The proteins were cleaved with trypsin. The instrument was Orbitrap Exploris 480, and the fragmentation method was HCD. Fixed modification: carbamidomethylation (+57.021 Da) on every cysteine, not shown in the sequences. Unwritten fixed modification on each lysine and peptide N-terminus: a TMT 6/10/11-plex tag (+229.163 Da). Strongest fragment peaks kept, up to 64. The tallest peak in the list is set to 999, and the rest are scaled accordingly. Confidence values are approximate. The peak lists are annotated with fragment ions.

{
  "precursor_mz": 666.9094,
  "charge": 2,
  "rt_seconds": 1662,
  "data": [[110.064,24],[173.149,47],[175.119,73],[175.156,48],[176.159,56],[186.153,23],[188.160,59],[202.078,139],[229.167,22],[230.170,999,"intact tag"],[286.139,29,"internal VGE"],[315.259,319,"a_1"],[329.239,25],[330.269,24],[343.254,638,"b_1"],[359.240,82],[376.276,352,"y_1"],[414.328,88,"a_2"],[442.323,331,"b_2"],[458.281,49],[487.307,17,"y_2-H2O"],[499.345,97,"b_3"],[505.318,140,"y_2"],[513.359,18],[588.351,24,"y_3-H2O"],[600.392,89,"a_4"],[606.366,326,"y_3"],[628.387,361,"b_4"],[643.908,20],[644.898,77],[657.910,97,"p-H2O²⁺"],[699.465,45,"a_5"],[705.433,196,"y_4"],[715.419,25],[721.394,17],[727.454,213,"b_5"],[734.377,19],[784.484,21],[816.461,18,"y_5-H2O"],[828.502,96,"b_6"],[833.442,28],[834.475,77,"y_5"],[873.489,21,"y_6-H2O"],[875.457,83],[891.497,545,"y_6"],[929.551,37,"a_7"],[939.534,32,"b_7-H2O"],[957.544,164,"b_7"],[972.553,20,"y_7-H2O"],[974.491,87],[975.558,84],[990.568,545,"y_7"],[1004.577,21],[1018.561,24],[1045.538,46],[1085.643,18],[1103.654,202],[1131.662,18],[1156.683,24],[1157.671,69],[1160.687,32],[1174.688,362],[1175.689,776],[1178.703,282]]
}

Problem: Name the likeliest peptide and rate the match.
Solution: LVGEVTEK
Match probability: 0.99

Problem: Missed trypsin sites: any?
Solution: There are none.

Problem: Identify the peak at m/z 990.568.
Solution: The ion y_7 accounts for m/z 990.568: the last 7 residues (VGEVTEK), charge 1+.

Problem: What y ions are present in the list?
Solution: y1, y2, y3, y4, y5, y6 and y7.